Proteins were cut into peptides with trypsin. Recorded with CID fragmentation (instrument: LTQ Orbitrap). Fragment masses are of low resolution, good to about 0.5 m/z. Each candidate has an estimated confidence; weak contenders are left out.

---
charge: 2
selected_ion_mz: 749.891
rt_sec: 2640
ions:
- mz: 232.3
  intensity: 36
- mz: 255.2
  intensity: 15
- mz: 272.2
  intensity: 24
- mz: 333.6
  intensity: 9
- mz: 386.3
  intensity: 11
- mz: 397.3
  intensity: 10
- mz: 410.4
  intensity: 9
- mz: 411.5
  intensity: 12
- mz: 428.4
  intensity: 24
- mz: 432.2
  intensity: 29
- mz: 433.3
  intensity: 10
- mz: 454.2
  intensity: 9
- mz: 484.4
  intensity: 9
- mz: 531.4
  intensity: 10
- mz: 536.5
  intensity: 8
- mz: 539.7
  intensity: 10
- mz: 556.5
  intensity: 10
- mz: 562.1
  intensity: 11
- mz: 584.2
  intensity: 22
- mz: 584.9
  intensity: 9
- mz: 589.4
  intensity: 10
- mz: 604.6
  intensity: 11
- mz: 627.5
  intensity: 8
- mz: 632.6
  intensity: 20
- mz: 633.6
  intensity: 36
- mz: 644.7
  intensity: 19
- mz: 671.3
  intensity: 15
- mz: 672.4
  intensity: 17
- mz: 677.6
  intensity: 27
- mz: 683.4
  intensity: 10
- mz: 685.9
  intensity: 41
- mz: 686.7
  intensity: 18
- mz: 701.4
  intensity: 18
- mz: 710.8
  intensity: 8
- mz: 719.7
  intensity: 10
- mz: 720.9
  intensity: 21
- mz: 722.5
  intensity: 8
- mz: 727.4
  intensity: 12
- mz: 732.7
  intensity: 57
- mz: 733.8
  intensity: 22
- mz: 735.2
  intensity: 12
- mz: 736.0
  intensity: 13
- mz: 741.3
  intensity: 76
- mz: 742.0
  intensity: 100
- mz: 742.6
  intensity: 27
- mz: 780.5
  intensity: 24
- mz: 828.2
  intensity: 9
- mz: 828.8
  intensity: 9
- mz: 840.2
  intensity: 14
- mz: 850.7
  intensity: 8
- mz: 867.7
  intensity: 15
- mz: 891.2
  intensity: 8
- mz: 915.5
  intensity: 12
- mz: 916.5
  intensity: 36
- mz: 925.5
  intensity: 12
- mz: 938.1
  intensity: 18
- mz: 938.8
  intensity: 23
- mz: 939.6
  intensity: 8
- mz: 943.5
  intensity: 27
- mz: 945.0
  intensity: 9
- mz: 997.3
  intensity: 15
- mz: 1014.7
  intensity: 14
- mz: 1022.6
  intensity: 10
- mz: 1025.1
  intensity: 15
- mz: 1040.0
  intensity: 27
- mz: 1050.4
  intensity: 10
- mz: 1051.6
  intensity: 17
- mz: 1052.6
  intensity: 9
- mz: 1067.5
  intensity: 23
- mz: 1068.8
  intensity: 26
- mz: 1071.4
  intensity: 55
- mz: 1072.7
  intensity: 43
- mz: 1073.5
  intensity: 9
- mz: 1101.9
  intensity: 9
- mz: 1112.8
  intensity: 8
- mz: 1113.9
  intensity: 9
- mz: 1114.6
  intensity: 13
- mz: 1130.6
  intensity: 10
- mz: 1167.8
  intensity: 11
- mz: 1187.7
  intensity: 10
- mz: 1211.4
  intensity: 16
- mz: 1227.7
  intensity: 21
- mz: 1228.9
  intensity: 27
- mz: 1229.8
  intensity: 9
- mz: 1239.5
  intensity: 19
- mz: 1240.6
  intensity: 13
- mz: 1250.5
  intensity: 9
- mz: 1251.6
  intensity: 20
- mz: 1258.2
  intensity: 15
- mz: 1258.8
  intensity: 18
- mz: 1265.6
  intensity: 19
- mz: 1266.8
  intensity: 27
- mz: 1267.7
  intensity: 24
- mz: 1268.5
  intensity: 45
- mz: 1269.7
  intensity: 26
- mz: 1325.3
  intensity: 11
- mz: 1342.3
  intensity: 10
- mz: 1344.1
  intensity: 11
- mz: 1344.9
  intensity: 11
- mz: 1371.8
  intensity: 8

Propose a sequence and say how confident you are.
{"RDNVVSPVAEAEGR": "90%"}

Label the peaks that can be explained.
ion	m/z
y2	232.3
y4	432.2
y6	632.6
y9	915.5
y10	1014.7
y12	1227.7
b2	272.2
b3	386.3
b5	584.2
b6	671.3
b8	867.7
b9	938.8
b10	1067.5
b2-17	255.2
b8-17	850.7
a5	556.5
prec-18^2	741.3
y4 iso1	433.3
b9 iso1	939.6

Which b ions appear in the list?
b2, b3, b5, b6, b8, b9 and b10.

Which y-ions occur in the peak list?
y2, y4, y6, y9, y10 and y12.

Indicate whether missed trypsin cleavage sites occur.
Number missed: 1, directly after R1.